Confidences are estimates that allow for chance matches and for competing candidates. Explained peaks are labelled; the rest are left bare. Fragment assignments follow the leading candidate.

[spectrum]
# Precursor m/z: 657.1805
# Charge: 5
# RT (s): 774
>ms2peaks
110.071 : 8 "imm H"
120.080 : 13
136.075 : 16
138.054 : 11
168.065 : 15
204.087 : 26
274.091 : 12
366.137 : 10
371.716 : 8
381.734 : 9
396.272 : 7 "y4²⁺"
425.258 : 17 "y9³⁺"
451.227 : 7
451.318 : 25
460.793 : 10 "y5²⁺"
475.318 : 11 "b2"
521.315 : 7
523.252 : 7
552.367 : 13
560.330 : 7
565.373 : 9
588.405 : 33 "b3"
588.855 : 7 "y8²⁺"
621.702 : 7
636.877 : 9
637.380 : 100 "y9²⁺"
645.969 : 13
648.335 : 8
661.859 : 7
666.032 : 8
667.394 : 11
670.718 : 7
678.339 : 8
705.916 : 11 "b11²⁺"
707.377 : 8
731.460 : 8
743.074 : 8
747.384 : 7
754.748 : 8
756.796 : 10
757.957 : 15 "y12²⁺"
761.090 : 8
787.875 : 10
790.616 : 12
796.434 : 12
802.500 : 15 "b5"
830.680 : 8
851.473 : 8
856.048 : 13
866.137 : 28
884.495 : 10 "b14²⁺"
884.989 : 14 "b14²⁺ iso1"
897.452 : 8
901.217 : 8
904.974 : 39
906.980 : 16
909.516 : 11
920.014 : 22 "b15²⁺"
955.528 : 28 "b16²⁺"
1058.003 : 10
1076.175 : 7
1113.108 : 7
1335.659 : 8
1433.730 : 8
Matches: {"[TMTpro]-AVLVDLSGTLHIEDAAVPGAQEALK[TMTpro]R": 0.90}
Chemical formula: C133[13C]14H247N35[15N]4O44; Explained intensity: 36%; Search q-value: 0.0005; Taxon: Homo sapiens; Measured neutral mass: 3280.866 Da

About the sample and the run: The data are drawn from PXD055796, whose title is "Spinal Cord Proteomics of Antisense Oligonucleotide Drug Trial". Sample species: Homo sapiens. Sample conditions: run type: fraction series; material: spinal cord tissue; extract: high-pH reversed-phase peptide fraction; fraction: 06. Peptides were produced with trypsin as the protease. MS instrument: Orbitrap Astral | fragmentation: HCD.